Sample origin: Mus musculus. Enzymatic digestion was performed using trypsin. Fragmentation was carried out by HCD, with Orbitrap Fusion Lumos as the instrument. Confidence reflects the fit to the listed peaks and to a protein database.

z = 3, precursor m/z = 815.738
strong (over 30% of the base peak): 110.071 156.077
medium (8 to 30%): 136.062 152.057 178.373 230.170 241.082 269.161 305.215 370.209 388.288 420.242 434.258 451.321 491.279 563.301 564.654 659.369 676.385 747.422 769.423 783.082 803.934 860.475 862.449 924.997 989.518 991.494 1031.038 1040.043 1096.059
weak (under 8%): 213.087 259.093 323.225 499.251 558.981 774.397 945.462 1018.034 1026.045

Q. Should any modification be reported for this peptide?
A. Yes. To report: a TMTpro tag on the N-terminus, a TMTpro tag on K8 and phosphorylation on S9.

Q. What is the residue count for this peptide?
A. Its length is 15 residues.

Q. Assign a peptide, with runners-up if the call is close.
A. (tmtpro)-EELADENK(tmtpro)S(ph)LEETLH 99%

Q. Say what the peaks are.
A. 110.071 is imm(H); 156.077 is y1; 241.082 is internal EE-H2O; 259.093 is internal EE; 269.161 is y2; 305.215 is cleaved tag; 370.209 is y3; 434.258 is b1; 499.251 is y4; 563.301 is b2; 676.385 is b3; 747.422 is b4; 769.423 is b8²⁺; 783.082 is p-H3PO4³⁺; 803.934 is b9-H3PO4²⁺; 860.475 is b10-H3PO4²⁺; 862.449 is b5; 924.997 is b11-H3PO4²⁺; 989.518 is b12-H3PO4²⁺; 991.494 is b6; 1040.043 is b13-H3PO4²⁺

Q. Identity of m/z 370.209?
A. m/z 370.209 is y3: the last 3 residues (TLH), charge 1+.